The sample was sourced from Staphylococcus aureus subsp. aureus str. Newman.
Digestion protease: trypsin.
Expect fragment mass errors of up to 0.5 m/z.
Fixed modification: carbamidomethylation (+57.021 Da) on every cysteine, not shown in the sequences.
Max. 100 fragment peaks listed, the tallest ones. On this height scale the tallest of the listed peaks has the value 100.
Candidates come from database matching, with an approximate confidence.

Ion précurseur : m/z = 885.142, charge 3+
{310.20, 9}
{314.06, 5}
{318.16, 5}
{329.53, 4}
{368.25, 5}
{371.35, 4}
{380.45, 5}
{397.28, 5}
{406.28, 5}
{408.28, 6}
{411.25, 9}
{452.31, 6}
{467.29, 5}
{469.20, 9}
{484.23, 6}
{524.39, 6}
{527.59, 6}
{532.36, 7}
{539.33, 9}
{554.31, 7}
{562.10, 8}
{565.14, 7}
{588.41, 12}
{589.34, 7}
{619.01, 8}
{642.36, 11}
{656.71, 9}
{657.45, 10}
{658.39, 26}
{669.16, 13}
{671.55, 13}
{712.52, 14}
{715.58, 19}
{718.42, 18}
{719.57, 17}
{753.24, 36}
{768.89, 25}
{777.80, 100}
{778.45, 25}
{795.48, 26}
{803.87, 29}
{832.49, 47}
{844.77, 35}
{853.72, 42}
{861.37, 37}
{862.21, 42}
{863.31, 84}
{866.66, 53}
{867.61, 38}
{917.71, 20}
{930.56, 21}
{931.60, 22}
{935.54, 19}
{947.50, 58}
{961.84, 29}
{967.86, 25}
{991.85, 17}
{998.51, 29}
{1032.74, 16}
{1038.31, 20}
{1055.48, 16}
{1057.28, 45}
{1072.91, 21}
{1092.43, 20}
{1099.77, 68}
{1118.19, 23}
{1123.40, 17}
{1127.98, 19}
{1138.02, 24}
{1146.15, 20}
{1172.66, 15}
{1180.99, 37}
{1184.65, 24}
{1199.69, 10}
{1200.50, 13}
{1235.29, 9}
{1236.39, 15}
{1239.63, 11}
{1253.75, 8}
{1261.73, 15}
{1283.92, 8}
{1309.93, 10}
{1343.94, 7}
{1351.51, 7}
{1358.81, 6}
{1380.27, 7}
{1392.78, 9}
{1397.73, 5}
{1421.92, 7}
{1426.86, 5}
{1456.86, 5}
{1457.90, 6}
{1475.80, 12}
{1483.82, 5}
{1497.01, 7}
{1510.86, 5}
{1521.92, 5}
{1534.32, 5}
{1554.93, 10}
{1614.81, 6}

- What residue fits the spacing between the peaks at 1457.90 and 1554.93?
  The residue mass of proline (P) is 97.05, which matches the gap of 97.03.

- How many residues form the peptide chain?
  23 residues long.

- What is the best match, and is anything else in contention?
  R(+10.01)YDIIIVDTPPVNTVTDAQLYAR(+10.01), 0.98

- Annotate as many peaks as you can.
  {"532.36": "y4", "947.50": "y8", "1261.73": "y11", "1457.90": "y13", "1554.93": "y14", "777.80": "y14^2+", "935.54": "y17^2+", "991.85": "y18^2+", "671.55": "b5", "998.51": "b8", "1099.77": "b9", "1392.78": "b12", "853.72": "b15^2+", "1118.19": "b20^2+", "1199.69": "b21^2+", "642.36": "y5-18", "930.56": "y8-17", "795.48": "b14-18^2+", "1235.29": "b22^2+ or y22-18^2+"}

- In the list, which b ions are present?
  b5, b8, b9, b12, b15, b20 and b21.

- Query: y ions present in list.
  y4, y8, y11, y13, y14, y17 and y18.

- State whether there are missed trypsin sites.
  None.